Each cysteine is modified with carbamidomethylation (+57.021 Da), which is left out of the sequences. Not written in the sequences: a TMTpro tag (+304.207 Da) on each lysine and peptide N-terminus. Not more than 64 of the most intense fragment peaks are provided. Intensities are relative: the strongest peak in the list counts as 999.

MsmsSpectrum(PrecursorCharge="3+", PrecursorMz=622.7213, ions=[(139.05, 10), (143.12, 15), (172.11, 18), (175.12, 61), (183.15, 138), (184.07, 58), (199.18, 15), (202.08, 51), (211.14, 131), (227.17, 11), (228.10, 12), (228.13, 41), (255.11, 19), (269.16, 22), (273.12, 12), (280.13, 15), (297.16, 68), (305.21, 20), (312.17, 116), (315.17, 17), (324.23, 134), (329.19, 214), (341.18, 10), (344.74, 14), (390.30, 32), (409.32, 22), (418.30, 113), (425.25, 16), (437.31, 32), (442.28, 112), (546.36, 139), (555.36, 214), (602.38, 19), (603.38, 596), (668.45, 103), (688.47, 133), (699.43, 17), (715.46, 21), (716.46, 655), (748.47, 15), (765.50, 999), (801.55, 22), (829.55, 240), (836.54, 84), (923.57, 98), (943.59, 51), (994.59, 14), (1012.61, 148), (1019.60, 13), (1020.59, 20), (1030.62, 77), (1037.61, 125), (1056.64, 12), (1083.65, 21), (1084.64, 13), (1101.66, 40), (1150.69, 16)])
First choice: LQGLLNSAPLLLPGR
Confidence in the match: tentative, 60%
Alternative assignments: LQGILNSAPLLLPGR - doubtful, 35%
These differ only by I and L, which have the same mass.
Observed mass: 1865.142 Da
Peaks accounted for (top candidate): y1 at 175.12 | PL-CO internal at 183.15 | NS-H2O internal at 184.07 | LL-CO internal at 199.18 | NS internal at 202.08 | PL internal at 211.14 | LL internal at 227.17 | LN internal at 228.13 | NSA-H2O internal at 255.11 | NSA internal at 273.12 | LNS-H2O internal at 297.16 | whole tag at 305.21 | y3-NH3 at 312.17 | LNS internal at 315.17 | PLL internal at 324.23 | y3 at 329.19 | a1 at 390.30 | b1 at 418.30 | y4-NH3 at 425.25 | PLLL internal at 437.31 | y4 at 442.28 | b2 at 546.36 | y5 at 555.36 | b3 at 603.38 | y6 at 668.45 | a4 at 688.47 | b4-NH3 at 699.43 | b4 at 716.46 | y7-NH3 at 748.47 | y7 at 765.50 | a5 at 801.55 | b5 at 829.55 | y8 at 836.54 | y9 at 923.57 | b6 at 943.59 | b7-H2O at 1012.61 | y10-H2O at 1019.60 | y10-NH3 at 1020.59 | b7 at 1030.62 | y10 at 1037.61 | b8-H2O at 1083.65 | b8-NH3 at 1084.64 | b8 at 1101.66 | y11 at 1150.69

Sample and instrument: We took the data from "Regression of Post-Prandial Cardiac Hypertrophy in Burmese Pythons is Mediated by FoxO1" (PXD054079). The sample comes from Python bivittatus. Conditions of this sample: material: heart ventricle tissue; mixed: pooled feeding timepoints (TMT multiplex). Digest: trypsin. Instrument | Q Exactive HF-X. The software merged each recognised isotope cluster into one peak at charge 1.